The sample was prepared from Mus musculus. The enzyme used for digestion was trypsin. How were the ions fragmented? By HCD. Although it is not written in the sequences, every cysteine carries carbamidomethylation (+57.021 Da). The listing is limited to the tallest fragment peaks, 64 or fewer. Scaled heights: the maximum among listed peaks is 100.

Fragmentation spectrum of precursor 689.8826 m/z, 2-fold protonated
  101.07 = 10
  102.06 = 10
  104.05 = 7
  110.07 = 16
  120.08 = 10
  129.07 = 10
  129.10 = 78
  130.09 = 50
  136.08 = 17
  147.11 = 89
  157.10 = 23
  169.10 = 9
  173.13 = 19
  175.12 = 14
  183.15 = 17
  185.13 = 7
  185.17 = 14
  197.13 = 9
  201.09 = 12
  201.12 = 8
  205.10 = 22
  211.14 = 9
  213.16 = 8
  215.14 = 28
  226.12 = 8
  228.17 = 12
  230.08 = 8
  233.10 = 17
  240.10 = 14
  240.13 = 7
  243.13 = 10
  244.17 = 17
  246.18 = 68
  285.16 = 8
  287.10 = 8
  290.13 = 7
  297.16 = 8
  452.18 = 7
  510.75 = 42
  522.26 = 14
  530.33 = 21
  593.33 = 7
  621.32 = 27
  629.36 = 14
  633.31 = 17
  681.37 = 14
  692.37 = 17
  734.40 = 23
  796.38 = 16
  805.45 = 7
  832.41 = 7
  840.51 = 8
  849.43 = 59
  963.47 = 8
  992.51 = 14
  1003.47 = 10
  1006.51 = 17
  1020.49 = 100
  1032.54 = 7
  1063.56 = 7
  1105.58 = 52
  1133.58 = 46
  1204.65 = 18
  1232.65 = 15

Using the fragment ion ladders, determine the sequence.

Precursor at m/z 689.8826 and 2+, hence neutral mass 1377.751 Da.

y series (read from the C-terminus; start 19.018, water plus a proton):
y1 147.11: +128.09 = K
y2 246.18: +99.07 = V
y(n) 530.33: +284.15 = a gap consistent with Q + R
Step from the final y ion to the whole peptide (MH+): 848.43 = a gap, left open

The b-ion series, read from the N-terminus, with a start of 1.007 (one proton):
b(n) 522.26: +521.25 = a gap, left open
b(n) 621.32: +99.06 = V
b(n) 734.40: +113.08 = L/I
b(n) 849.43: +115.03 = D
b(n) 963.47: +114.04 = N
b(n) 1020.49: +57.02 = G
b(n) 1133.58: +113.09 = L/I
b(n) 1232.65: +99.07 = V
MH+ minus water minus the last b ion: 128.10 = K

Putting the steps together: [gap 521.25]VLDNGLVK. This is not a full sequence. L = Leu or Ile.

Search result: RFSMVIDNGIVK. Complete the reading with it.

RFSM weighs 521.242, for the gap of 521.25.
Total: 1377.744 Da calculated, 1377.751 Da from the precursor.

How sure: near certain
Assigned peaks: imm(M) at 104.05; imm(F) at 120.08; y1-H2O at 129.10; y1-NH3 at 130.09; y1 at 147.11; internal-VI-CO at 185.17; internal-VI at 213.16; y2-H2O at 228.17; internal-DN at 230.08; y2 at 246.18; internal-NGI at 285.16; internal-DNG at 287.10; b9(2+) at 510.75; b4 at 522.26; y5 at 530.33; a5 at 593.33; b5 at 621.32; precursor-NH3(2+) at 681.37; b6 at 734.40; b7-NH3 at 832.41; b7 at 849.43; b8 at 963.47; b9-NH3 at 1003.47; b9 at 1020.49; a10 at 1105.58; b10 at 1133.58; y11-H2O at 1204.65; b11 at 1232.65